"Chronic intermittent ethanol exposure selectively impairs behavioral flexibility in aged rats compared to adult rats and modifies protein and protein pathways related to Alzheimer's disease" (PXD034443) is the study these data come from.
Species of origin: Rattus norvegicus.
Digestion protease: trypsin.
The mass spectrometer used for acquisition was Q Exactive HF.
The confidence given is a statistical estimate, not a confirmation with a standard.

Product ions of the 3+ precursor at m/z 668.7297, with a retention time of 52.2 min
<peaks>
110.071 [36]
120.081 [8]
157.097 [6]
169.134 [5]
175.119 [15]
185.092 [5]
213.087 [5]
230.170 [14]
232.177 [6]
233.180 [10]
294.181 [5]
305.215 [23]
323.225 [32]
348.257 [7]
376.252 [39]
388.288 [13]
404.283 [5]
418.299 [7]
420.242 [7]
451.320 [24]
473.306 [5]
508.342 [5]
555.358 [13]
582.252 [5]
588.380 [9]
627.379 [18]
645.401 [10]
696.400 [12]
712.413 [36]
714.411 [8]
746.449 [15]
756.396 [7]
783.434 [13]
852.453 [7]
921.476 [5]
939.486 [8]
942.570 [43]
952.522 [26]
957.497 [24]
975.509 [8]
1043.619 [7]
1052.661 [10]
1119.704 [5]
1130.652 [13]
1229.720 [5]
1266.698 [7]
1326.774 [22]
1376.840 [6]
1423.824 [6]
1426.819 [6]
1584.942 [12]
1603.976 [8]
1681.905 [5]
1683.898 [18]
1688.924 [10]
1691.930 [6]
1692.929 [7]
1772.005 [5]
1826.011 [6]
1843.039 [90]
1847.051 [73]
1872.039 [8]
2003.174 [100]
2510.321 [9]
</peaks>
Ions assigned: 175.119 [y1]; 756.396 [y7]; 952.522 [y9]; 1584.942 [y12]; 420.242 [b1]; 1052.661 [b4]; 1376.840 [b8]; 1603.976 [b10]; 305.215 [tag ion]
Top candidate: [+304.2071]-DLSK[+304.2071]PVGALNPER
Probability: 0.90
Alternatives: none
Theoretical neutral mass: 2003.1661 Da | Share of listed intensity explained: 11% | Backbone bonds with an ion: 6 of 12 | Precursor neutral mass: 2003.167 Da | Residues the ladder does not order: L2-K4, P5-V6, G7-A8, L9-N10, P11-E12